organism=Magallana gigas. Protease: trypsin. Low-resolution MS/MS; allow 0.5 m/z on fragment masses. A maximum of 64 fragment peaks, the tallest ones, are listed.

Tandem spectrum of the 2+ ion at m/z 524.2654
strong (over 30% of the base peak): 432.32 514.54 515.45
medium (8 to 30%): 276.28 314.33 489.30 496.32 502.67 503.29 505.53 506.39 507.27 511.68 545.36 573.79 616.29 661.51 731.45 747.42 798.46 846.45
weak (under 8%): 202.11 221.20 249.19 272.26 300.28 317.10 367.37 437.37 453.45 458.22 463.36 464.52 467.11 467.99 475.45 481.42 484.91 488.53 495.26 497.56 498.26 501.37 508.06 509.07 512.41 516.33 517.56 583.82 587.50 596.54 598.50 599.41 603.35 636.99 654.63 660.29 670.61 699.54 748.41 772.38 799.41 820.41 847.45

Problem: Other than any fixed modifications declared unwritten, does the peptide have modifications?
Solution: No, none to report.

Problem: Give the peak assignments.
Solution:
276.28,y2
432.32,y4
545.36,y5
731.45,y6
846.45,y7
202.11,b2
317.10,b3
503.29,b4
616.29,b5
772.38,b7
515.45,parent-H2O^2
847.45,y7 isotope

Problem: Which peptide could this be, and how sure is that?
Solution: NSDWLGVTR [0.99]

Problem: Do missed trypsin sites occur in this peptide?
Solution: No missed cleavages.

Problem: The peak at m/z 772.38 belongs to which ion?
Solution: The peak at m/z 772.38 comes from b7, that is, the first 7 residues (NSDWLGV), charge 1+.

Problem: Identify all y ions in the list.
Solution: y2, y4, y5, y6 and y7.

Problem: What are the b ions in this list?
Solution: b2, b3, b4, b5 and b7.